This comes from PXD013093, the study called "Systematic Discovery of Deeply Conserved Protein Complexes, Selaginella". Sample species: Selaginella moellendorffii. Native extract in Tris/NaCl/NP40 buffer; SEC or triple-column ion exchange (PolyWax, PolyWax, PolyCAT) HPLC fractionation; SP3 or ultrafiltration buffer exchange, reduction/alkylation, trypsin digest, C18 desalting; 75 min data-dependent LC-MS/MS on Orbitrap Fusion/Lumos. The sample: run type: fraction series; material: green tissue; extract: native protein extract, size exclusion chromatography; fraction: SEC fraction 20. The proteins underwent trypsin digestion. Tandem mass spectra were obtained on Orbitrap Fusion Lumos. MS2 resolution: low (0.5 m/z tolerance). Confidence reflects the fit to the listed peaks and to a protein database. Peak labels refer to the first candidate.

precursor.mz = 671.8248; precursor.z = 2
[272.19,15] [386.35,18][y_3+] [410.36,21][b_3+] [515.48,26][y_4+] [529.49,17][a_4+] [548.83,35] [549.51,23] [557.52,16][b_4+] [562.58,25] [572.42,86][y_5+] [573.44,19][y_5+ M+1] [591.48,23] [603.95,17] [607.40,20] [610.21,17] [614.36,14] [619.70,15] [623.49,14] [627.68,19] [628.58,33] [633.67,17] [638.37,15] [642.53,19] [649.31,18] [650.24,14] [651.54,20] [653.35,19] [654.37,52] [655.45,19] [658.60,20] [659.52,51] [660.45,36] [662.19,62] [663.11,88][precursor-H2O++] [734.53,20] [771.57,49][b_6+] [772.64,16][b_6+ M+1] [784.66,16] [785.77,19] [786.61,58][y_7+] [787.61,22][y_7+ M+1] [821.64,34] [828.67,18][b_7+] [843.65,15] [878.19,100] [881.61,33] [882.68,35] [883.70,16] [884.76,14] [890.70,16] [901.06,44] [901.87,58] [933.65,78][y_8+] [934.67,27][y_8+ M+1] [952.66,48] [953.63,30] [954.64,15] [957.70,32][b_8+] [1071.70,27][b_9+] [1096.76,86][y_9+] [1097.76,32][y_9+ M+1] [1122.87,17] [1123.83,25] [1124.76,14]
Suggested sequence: VFYFDVGENPR (0.99)
Modified residues: none | Molecular formula: C63H87N15O18 | Theoretical neutral mass: 1341.6354 Da | Explained intensity: 38% | Cleavages seen: 7 of 10 | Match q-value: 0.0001